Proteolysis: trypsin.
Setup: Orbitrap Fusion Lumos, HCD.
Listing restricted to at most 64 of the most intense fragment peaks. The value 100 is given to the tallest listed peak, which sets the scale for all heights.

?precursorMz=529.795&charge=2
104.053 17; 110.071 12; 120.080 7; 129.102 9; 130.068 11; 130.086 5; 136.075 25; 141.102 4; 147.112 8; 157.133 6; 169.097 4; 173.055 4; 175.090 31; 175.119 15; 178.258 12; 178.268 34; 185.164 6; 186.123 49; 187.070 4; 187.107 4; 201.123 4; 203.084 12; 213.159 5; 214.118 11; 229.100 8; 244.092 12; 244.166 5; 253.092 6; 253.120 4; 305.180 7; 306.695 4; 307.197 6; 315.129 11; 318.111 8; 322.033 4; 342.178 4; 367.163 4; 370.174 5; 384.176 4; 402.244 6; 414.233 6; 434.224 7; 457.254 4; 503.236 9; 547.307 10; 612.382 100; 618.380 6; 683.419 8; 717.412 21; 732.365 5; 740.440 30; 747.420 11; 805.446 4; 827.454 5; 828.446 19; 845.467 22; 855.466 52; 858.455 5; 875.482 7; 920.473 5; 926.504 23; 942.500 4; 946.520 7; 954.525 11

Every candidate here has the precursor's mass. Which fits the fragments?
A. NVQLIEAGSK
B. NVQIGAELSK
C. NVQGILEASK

Select C (NVQGILEASK).

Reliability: very high, 99%
Ions assigned: [(129.102, "y1-H2O"), (130.086, "y1-NH3"), (147.112, "y1"), (186.123, "a2"), (214.118, "b2"), (305.180, "y3"), (342.178, "b3"), (414.233, "y8-H2O++"), (434.224, "y4"), (547.307, "y5"), (717.412, "y7"), (827.454, "y8-H2O"), (828.446, "y8-NH3"), (845.467, "y8")]
Further peaks fit a co-eluting peptide: MADGAPLAGVR [z=2] - y1 175.119, b2 203.084, b3 318.111, y4 402.244, y6 612.382, y7 683.419, y8 740.440, y9 855.466, y10 926.504